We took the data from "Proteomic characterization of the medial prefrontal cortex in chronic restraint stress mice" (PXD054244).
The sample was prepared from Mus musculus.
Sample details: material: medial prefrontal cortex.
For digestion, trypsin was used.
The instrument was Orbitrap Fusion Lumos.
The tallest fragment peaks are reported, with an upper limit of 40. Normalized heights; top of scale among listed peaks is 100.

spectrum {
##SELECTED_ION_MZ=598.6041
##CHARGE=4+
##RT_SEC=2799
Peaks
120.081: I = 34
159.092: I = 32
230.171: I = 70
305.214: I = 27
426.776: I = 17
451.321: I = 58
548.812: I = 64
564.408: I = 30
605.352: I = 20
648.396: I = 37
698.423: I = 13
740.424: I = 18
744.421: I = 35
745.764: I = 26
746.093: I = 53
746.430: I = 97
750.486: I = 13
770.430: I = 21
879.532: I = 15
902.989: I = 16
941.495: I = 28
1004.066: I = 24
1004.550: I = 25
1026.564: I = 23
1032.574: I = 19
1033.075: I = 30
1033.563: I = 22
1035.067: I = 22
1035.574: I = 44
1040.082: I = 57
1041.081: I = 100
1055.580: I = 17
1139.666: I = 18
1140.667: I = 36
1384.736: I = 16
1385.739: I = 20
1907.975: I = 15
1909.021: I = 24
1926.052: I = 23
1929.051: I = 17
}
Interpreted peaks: 451.321 is y1 | 564.408 is y2 | 750.486 is y3 | 879.532 is y4 | 648.396 is y7++ | 770.430 is y9++ | 426.776 is b2++ | 548.812 is b4++ | 605.352 is b5++ | 120.081 is immonium F | 159.092 is immonium W | 305.214 is whole tag
Sequence: (tmtpro)-K(tmtpro)DEDLFREWLK(tmtpro) - secure, 99%
PTMs: a TMTpro tag on the N-terminus, a TMTpro tag on K1 and a TMTpro tag on K11 | Monoisotopic mass: 2390.3780 Da | Intensity explained: 29% | Cleavages seen: 7 of 10 | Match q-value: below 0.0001 | From protein: Barrier-to-autointegration factor (Banf1, O54962) | Position in protein: 54-64 | Organism: Mus musculus | Precursor neutral mass: 2390.387 Da | Residues the ladder does not order: K1-D2, E3-D4, F6-R7